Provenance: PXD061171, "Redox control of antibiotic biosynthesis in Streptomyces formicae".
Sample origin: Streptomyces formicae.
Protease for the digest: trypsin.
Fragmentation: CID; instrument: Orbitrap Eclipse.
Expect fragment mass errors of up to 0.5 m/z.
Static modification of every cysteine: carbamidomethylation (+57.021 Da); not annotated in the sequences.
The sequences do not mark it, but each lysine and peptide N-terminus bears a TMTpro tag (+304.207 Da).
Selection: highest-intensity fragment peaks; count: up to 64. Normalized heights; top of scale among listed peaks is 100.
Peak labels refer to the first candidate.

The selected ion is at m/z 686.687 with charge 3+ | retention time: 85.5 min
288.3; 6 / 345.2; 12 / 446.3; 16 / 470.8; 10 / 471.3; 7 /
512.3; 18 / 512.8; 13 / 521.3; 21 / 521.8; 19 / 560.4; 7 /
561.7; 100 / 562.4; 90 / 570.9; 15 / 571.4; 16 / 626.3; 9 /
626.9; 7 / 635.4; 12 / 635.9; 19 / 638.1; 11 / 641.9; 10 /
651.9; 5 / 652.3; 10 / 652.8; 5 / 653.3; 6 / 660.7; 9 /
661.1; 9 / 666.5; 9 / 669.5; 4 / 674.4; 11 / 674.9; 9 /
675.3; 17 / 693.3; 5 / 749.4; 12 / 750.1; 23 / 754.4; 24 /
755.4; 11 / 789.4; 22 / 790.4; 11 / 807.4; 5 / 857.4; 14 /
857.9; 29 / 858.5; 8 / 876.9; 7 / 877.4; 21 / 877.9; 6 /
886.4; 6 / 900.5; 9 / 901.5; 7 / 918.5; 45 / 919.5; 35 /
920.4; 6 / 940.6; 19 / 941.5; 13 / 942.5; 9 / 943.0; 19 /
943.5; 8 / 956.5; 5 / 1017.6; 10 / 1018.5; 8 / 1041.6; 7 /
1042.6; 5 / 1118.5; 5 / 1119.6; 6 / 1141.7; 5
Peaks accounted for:
288.3 → y2
345.2 → y3
446.3 → y4
561.7 → b8-H2O 2+
570.9 → b8 2+
626.3 → b3
635.4 → b9 2+
652.8 → y11 2+
674.4 → y6
749.4 → b11 2+
754.4 → b5
755.4 → b5 iso1
789.4 → y7
790.4 → y7 iso1
857.4 → b13 2+
876.9 → b14-H2O 2+
900.5 → y8-H2O
918.5 → y8
940.6 → b6
941.5 → b6 iso1
1017.6 → y9
1018.5 → y9 iso1
1041.6 → b7
1042.6 → b7 iso1
1118.5 → y10
Possible sequences:
#1 TGYGAWTVEDLDTGLR (0.99)
Mods: only the fixed ones | Chemical formula: C85[13C]7H141N21[15N]2O30 | Monoisotopic mass: 2057.0390 Da | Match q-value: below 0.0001